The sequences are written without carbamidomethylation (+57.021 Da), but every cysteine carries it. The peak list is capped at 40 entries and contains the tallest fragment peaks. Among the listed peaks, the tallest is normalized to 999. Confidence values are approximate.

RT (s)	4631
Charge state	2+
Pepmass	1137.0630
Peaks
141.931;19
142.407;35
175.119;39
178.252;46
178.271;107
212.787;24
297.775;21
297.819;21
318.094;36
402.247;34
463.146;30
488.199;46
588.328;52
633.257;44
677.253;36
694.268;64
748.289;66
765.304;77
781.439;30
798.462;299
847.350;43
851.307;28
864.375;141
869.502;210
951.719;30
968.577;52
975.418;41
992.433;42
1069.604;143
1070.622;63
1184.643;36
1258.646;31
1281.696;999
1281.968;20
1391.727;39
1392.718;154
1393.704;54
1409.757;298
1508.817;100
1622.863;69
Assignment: AVDDSYNVQPDTVAPIWNLR
Certainty: very strong, 99%
Precursor mass error: -0.4 ppm
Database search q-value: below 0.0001
Taxon: Mus musculus
Neutral mass: 2272.111 Da
Fragment matches: 175.119 (y1+), 318.094 (internal-DDS), 402.247 (y3+), 488.199 (b5+), 588.328 (y4+), 633.257 (b6-H2O+), 765.304 (b7+), 781.439 (y6-NH3+), 798.462 (y6+), 847.350 (b8-NH3+), 864.375 (b8+), 869.502 (y7+), 968.577 (y8+), 992.433 (b9+), 1184.643 (y10+), 1281.696 (y11+), 1392.718 (y12-NH3+), 1409.757 (y12+), 1508.817 (y13+), 1622.863 (y14+)

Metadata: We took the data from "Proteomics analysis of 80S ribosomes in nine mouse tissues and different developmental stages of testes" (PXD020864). Biological source: Mus musculus. The study profiles the protein composition of 80S monosomes purified from nine adult mouse tissues to look for tissue-specific ribosome heterogeneity. It also profiles testes at 1, 2, 3 and 4 weeks after birth to follow ribosome composition during testis development. Experimental condition: material: kidney; time: adult; extract: 80S ribosome (monosome) proteins. Digestion protease: trypsin. Fragmentation: HCD; instrument: Orbitrap Fusion Lumos.